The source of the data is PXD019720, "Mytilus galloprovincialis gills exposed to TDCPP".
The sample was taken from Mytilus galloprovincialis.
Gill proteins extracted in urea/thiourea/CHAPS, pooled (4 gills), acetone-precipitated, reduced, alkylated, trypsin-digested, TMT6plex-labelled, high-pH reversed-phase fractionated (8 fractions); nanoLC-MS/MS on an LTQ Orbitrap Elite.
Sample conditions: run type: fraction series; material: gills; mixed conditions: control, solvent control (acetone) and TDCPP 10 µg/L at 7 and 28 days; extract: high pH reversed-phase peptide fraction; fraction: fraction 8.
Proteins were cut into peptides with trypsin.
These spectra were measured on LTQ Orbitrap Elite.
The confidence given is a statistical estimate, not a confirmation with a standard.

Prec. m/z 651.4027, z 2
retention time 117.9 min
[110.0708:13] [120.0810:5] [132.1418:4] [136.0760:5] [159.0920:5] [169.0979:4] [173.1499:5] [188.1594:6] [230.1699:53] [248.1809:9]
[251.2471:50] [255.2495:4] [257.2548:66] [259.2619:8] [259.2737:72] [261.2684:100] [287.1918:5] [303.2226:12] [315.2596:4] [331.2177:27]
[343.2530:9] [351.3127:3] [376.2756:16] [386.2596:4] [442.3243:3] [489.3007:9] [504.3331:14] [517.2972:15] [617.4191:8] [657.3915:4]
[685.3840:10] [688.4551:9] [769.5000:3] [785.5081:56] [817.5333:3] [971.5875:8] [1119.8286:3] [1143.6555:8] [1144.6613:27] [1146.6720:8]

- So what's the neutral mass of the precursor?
  The m/z less the proton mass (1.00728), all multiplied by 2, is 1300.791 Da.

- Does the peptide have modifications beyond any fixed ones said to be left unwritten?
  Yes, the peptide is modified: a TMT 6/10/11-plex tag on the N-terminus and a TMT 6/10/11-plex tag on K7.

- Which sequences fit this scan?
  [TMT6plex]-TWPAIQK[TMT6plex]
Reliability: 99%
Also possible: none

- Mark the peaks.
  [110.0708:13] [unassigned] [120.0810:5] [unassigned] [132.1418:4] [unassigned] [136.0760:5] [unassigned] [159.0920:5] [immonium W] [169.0979:4] [unassigned] [173.1499:5] [unassigned] [188.1594:6] [unassigned] [230.1699:53] [whole tag] [248.1809:9] [unassigned]
[251.2471:50] [unassigned] [255.2495:4] [unassigned] [257.2548:66] [unassigned] [259.2619:8] [unassigned] [259.2737:72] [unassigned] [261.2684:100] [unassigned] [287.1918:5] [unassigned] [303.2226:12] [a_1] [315.2596:4] [unassigned] [331.2177:27] [b_1]
[343.2530:9] [unassigned] [351.3127:3] [unassigned] [376.2756:16] [y_1] [386.2596:4] [unassigned] [442.3243:3] [unassigned] [489.3007:9] [a_2] [504.3331:14] [y_2] [517.2972:15] [b_2] [617.4191:8] [y_3] [657.3915:4] [a_4]
[685.3840:10] [b_4] [688.4551:9] [y_4] [769.5000:3] [unassigned] [785.5081:56] [y_5] [817.5333:3] [unassigned] [971.5875:8] [y_6] [1119.8286:3] [unassigned] [1143.6555:8] [unassigned] [1144.6613:27] [unassigned] [1146.6720:8] [unassigned]

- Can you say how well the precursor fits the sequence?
  By calculation the m/z is 651.4027, which means an error of 0.0 ppm.

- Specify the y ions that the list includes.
  y1, y2, y3, y4, y5 and y6.

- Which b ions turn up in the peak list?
  b1, b2 and b4.